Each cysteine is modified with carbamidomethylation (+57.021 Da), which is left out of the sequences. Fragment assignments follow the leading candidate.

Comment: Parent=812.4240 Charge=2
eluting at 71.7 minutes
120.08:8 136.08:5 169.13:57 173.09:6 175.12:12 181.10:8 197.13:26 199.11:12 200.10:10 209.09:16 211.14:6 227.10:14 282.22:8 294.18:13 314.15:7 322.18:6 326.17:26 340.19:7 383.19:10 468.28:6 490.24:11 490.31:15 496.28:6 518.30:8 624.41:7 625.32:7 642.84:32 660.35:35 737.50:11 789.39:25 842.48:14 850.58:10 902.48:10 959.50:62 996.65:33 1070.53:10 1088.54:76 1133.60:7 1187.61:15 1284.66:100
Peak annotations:
m/z 1284.66: y11
m/z 1088.54: y9
m/z 959.50: y8
m/z 169.13: PV-CO internal
m/z 660.35: y5
m/z 642.84: y11(2+)
m/z 197.13: PV internal
m/z 326.17: PVE internal
m/z 789.39: y6
m/z 209.09: b2-H2O
m/z 1187.61: y10
m/z 227.10: b2
m/z 199.11: a2
m/z 175.12: y1
m/z 490.24: y3
m/z 1070.53: y9-H2O
m/z 383.19: PVEG internal
m/z 902.48: y7
m/z 518.30: b5-H2O
m/z 625.32: PVEGLE internal
m/z 340.19: b3
m/z 322.18: b3-H2O
m/z 211.14: PI internal
m/z 496.28: PVEGL internal
Match: EPIPVEGLEGLWER - 99%
Formula: C74H114N18O23; Calculated monoisotopic mass: 1622.8304 Da; Precursor error: +1.9 ppm; Intensity explained: 78%; Cleavages seen: 10 of 13; Measured neutral mass: 1622.833 Da; Residues the ladder does not order: E1-P2, G10-L11, W12-E13

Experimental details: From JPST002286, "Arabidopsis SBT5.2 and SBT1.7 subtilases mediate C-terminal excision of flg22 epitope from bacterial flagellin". Experimental condition: organism: Arabidopsis thaliana; strain: Columbia; material: submerged culture medium; genotype: wild type; medium: B5 liquid medium with 1% sucrose; extract: Lys-C/trypsin digest. The proteins were cleaved with trypsin. Fragmentation by HCD; spectra measured on Q Exactive.